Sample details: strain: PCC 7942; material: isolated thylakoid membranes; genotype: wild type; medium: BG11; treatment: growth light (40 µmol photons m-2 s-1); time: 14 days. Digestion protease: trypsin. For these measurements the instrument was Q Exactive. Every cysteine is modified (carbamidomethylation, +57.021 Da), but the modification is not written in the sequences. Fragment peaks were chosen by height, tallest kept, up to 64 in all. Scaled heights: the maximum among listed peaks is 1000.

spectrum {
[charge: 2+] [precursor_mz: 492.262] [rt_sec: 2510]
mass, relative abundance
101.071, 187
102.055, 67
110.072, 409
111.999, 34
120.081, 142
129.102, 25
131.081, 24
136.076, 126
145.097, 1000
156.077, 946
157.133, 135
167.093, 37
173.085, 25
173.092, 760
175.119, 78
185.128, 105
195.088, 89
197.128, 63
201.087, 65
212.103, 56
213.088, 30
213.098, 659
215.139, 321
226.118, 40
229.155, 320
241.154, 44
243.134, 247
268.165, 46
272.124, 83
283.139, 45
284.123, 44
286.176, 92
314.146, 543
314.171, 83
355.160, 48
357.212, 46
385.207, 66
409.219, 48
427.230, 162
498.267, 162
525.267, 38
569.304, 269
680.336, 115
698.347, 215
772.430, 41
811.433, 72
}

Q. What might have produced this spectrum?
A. TAIEAALTGH
Confidence in the match: 0.99
Not ruled out: none close

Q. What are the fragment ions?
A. 102.055: imm(E); 110.072: imm(H); 145.097: a2; 156.077: y1; 157.133: internal AI-CO; 173.092: b2; 185.128: internal AI; 195.088: y2-H2O; 197.128: internal LT-H2O; 201.087: internal EA; 213.098: y2; 215.139: internal LT; 243.134: internal IE; 268.165: b3-H2O; 272.124: internal EAA; 286.176: b3; 314.146: y3; 314.171: internal AIE; 357.212: internal AALT; 385.207: internal AIEA; 409.219: y4-H2O; 427.230: y4; 498.267: y5; 569.304: y6; 680.336: y7-H2O; 698.347: y7; 811.433: y8

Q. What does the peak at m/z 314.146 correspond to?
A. m/z: 314.146 | Ion: y3 | Description: the last 3 residues (TGH), charge 1+

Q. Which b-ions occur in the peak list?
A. b2 and b3.